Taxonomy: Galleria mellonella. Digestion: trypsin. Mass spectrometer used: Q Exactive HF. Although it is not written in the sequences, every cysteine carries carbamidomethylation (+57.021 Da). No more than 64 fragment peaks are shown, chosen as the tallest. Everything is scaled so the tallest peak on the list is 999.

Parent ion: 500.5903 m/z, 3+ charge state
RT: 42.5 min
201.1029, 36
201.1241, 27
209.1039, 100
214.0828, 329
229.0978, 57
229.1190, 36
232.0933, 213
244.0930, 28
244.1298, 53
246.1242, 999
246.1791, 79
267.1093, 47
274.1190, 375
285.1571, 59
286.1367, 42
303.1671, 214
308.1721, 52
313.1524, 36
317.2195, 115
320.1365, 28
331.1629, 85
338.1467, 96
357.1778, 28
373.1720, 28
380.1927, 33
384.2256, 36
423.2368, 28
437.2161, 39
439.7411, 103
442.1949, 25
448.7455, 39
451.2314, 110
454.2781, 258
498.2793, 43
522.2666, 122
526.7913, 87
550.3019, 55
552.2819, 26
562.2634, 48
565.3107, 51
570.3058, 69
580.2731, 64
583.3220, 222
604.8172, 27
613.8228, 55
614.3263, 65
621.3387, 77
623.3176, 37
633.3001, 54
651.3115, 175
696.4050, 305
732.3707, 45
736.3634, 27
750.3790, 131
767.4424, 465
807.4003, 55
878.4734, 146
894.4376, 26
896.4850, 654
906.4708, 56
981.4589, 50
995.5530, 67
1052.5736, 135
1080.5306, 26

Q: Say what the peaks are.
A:
246.1791 → y2 +VK
317.2195 → y3 +A
454.2781 → y4 +H
583.3220 → y5 +E
696.4050 → y6 +L
767.4424 → y7 +A
384.2256 → y7^2
896.4850 → y8 +E
448.7455 → y8^2
995.5530 → y9 +V
498.2793 → y9^2
1052.5736 → y10 +G
526.7913 → y10^2
570.3058 → y11^2 +S
613.8228 → y12^2 +S
274.1190 → b2 +SW
565.3107 → y5-H2O
878.4734 → y8-H2O
439.7411 → y8-H2O^2
604.8172 → y12-H2O^2
246.1242 → a2
750.3790 → precursor^2
201.1241 → internal VE-CO
209.1039 → internal HA
214.0828 → internal SSG-H2O
229.1190 → internal VE
232.0933 → internal SSG
244.1298 → internal SGV
267.1093 → internal EH
308.1721 → internal HAV
320.1365 → internal EHA-H2O
331.1629 → internal SSGV
338.1467 → internal EHA
357.1778 → internal GVEA
373.1720 → internal SGVE
380.1927 → internal LEH
437.2161 → internal EHAV
451.2314 → internal ALEH
614.3263 → y12^2 M+1

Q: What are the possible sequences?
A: SWSSGVEALEHAVK
Confidence: 0.99

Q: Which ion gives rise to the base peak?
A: The ion a2 accounts for m/z 246.1242: the first 2 residues (SW), charge 1+, minus CO.

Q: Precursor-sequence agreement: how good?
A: The m/z should be 500.5878 in theory, so the error is +5.0 ppm.